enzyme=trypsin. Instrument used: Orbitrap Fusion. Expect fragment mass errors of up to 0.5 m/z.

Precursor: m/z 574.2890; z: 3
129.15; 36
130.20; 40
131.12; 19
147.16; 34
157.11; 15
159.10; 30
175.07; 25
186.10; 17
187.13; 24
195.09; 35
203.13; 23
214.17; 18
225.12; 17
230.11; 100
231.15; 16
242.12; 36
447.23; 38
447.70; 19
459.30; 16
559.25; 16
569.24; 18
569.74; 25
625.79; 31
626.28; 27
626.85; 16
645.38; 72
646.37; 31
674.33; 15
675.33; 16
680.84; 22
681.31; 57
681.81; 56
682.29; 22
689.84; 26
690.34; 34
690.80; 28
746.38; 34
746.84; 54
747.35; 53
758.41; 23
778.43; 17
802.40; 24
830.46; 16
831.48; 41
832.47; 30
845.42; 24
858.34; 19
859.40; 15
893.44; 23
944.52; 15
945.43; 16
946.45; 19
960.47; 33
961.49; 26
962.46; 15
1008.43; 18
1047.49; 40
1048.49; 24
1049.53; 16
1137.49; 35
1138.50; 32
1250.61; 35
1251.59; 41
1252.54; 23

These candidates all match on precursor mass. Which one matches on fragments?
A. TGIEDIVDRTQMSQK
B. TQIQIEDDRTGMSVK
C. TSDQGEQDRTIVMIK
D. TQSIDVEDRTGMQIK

TQIQIEDDRTGMSVK, candidate B.

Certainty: confident
Assignments:
y1-H2O: 129.15
y1: 147.16
b2: 230.11
y8²⁺: 447.23
y10²⁺: 569.74
y11²⁺: 625.79
y12-H2O²⁺: 680.84
y12²⁺: 689.84
y13²⁺: 746.84
y7: 778.43
y8: 893.44
y9: 1008.43
y10: 1137.49
y10 13C: 1138.50
y11: 1250.61